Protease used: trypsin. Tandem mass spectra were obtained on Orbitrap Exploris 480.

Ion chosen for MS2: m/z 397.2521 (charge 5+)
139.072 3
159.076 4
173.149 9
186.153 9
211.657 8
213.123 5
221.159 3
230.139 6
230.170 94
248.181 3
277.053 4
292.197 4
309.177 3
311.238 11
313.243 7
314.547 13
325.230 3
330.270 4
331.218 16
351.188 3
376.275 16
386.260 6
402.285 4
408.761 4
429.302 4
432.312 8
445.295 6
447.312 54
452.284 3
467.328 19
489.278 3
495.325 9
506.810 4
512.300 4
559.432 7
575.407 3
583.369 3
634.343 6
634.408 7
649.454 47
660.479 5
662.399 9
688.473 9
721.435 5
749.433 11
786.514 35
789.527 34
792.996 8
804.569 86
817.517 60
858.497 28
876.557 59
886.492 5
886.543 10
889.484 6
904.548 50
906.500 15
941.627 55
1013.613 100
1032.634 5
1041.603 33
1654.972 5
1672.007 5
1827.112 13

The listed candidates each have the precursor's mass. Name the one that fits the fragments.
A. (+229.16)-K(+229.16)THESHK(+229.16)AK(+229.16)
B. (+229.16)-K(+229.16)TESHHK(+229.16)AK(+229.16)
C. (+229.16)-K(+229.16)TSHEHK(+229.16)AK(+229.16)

B. Looking at matched b and y ions, we get 7 for A, 9 for B and 7 for C.

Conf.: 0.98
Ions assigned: y1 at 376.275, y2 at 447.312, y3 at 804.569, y4 at 941.627, y4+++ at 314.547, b2 at 688.473, b3 at 817.517, b4 at 904.548, b5 at 1041.603, y2-H2O at 429.302, b4-H2O at 886.543, b5-H2O++ at 512.300, a1 at 559.432, a2 at 660.479, a3 at 789.527, a4 at 876.557, a5 at 1013.613, internal HK(+229.16)-CO at 467.328, internal HK(+229.16) at 495.325, intact tag at 230.170